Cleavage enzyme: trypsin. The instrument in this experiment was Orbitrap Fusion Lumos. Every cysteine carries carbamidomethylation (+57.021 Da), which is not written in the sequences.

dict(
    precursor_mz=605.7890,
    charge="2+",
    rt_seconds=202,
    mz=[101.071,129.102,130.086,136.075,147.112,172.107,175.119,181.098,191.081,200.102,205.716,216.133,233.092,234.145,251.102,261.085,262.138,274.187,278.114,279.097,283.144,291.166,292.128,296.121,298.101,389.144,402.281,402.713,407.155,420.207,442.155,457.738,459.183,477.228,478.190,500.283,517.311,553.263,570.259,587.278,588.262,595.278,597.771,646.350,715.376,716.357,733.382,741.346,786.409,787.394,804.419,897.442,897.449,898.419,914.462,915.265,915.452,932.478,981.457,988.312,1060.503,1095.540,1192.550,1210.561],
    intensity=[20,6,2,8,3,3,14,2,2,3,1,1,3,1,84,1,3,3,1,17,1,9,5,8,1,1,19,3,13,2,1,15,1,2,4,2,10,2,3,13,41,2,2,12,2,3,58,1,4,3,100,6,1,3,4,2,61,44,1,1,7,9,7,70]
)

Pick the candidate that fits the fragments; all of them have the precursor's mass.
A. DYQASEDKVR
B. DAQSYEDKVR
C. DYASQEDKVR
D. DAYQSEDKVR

Option: A; peptide: DYQASEDKVR. In terms of matched b and y ions, the counts are 13 for A, 6 for B, 8 for C and 8 for D.

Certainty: 0.99
Fragment assignments: 101.071 immonium Q, 136.075 immonium Y, 172.107 internal QA-CO, 175.119 y(1), 200.102 internal QA, 251.102 a(2), 261.085 b(2)-H2O, 274.187 y(2), 279.097 b(2), 292.128 internal YQ, 389.144 b(3)-H2O, 402.281 y(3), 402.713 y(7)^2, 407.155 b(3), 457.738 y(8)-H2O^2, 478.190 b(4), 500.283 y(4)-NH3, 517.311 y(4), 646.350 y(5), 715.376 y(6)-H2O, 716.357 y(6)-NH3, 733.382 y(6), 786.409 y(7)-H2O, 787.394 y(7)-NH3, 804.419 y(7), 914.462 y(8)-H2O, 915.452 y(8)-NH3, 932.478 y(8), 1095.540 y(9), 1210.561 parent